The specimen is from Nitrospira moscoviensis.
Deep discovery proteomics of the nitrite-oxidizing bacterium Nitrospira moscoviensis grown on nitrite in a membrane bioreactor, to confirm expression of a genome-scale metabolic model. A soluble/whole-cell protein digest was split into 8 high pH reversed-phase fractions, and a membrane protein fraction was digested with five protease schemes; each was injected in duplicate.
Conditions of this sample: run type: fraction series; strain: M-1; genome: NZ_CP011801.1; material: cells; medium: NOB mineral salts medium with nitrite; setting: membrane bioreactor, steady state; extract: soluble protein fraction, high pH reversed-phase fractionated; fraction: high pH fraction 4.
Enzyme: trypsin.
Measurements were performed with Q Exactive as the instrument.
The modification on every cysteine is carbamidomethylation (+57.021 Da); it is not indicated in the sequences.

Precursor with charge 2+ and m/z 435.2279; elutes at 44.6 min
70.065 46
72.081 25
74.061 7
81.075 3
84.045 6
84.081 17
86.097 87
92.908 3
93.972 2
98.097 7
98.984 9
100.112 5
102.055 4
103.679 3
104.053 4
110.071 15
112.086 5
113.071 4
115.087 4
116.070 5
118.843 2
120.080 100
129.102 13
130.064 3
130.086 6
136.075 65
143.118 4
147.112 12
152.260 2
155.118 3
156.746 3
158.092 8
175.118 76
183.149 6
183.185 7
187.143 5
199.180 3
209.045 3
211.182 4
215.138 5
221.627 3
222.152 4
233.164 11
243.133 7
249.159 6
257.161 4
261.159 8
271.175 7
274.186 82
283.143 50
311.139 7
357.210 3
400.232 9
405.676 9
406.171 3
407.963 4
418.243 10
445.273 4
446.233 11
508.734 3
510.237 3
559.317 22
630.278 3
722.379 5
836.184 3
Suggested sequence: FYIGDVR - 0.98
Theoretical neutral mass: 868.4443 Da
Error: -3.5 ppm
Bond coverage: 5 of 6
Taxon: Nitrospira moscoviensis
Precursor neutral mass: 868.441 Da
Peaks accounted for: 72.081 V immonium, 86.097 L/I immonium, 112.086 R-NH3 immonium, 120.080 F immonium, 136.075 Y immonium, 158.092 y1-NH3, 175.118 y1, 257.161 y2-NH3, 274.186 y2, 283.143 a2, 311.139 b2, 446.233 y4, 559.317 y5, 722.379 y6